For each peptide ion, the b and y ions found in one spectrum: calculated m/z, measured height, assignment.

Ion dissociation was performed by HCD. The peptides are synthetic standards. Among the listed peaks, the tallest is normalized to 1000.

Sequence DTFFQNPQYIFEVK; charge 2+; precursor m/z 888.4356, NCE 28
- 147.113 (70) <y1>
- 217.082 (70) <b2>
- 246.181 (110) <y2>
- 364.150 (190) <b3>
- 375.224 (80) <y3>
- 511.219 (110) <b4>
- 512.279 (20) <y8++>
- 522.292 (250) <y4>
- 569.301 (10) <y9++>
- 633.330 (20) <y10++>
- 635.376 (140) <y5>
- 639.277 (120) <b5>
- 706.864 (40) <y11++>
- 753.320 (90) <b6>
- 780.398 (30) <y12++>
- 798.440 (100) <y6>
- 926.498 (40) <y7>
- 978.432 (20) <b8>
- 1023.551 (1000) <y8>
- 1137.594 (530) <y9>
- 1141.495 (40) <b9>
- 1254.579 (30) <b10>
- 1265.652 (280) <y10>
- 1401.647 (10) <b11>
- 1412.721 (160) <y11>
- 1530.690 (10) <b12>
- 1559.789 (20) <y12>

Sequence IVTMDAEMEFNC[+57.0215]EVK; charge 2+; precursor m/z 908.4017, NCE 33
- 147.113 (210) <y1>
- 213.160 (1000) <b2>
- 246.181 (130) <y2>
- 314.207 (540) <b3>
- 375.224 (90) <y3>
- 535.254 (370) <y4>
- 560.275 (100) <b5>
- 631.312 (50) <b6>
- 649.297 (470) <y5>
- 760.355 (40) <b7>
- 796.366 (590) <y6>
- 925.408 (550) <y7>
- 1056.449 (760) <y8>
- 1185.491 (470) <y9>
- 1256.529 (540) <y10>
- 1371.556 (580) <y11>
- 1502.596 (270) <y12>
- 1603.644 (410) <y13>

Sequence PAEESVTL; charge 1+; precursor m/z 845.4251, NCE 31
- 169.097 (360) <b2>
- 298.140 (990) <b3>
- 427.182 (1000) <b4>
- 514.214 (520) <b5>
- 613.283 (240) <b6>
- 714.330 (130) <b7>